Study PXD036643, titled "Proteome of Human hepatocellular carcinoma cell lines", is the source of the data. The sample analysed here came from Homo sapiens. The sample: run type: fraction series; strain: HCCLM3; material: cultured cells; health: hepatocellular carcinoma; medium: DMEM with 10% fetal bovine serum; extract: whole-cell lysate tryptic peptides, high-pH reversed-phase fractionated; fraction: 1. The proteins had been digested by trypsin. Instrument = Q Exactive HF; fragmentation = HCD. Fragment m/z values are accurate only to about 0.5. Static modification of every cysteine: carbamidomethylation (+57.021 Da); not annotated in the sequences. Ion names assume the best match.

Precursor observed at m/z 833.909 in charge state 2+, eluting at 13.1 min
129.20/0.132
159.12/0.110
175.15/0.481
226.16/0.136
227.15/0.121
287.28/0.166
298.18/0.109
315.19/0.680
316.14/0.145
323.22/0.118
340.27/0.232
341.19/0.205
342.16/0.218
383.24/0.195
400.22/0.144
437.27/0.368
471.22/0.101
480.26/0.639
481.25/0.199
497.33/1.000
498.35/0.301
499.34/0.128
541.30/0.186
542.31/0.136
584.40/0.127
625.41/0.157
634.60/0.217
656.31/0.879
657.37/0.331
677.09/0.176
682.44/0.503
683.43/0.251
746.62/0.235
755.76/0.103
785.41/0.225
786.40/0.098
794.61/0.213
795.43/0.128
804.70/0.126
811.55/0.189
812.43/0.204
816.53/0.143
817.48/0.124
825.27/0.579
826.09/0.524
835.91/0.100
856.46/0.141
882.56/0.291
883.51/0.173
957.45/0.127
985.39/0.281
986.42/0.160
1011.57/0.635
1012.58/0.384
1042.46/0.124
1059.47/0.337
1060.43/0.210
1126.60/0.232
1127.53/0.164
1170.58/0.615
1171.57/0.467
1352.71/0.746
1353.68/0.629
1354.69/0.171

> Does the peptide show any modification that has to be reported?
No, there is none to report.

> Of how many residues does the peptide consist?
The peptide has 15 residues.

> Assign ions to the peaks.
175.15 = y1; 400.22 = y3; 497.33 = y4; 625.41 = y5; 682.44 = y6; 811.55 = y7; 882.56 = y8; 1011.57 = y9; 1126.60 = y10; 1352.71 = y12; 677.09 = y12++; 159.12 = b2; 315.19 = b3; 541.30 = b5; 656.31 = b6; 785.41 = b7; 856.46 = b8; 985.39 = b9; 1042.46 = b10; 1170.58 = b11; 383.24 = y3-NH3; 480.26 = y4-NH3; 298.18 = b3-NH3; 287.28 = a3; 957.45 = a9; 825.27 = p-H2O++; 481.25 = y4-NH3 isotope; 498.35 = y4 isotope; 657.37 = b6 isotope; 683.43 = y6 isotope; 786.40 = b7 isotope; 883.51 = y8 isotope; 986.42 = b9 isotope; 1012.58 = y9 isotope; 1127.53 = y10 isotope; 1171.57 = b11 isotope; 1353.68 = y12 isotope

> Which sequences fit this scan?
GTRPEDEAEGKPPQR
How sure: 99%

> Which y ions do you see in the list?
y1, y3, y4, y5, y6, y7, y8, y9, y10 and y12.

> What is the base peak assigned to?
At m/z 497.33: y4, corresponding to the last 4 residues (PPQR), charge 1+.

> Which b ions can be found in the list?
b2, b3, b5, b6, b7, b8, b9, b10 and b11.

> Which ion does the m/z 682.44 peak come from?
m/z 682.44 = y6; the last 6 residues (GKPPQR), charge 1+.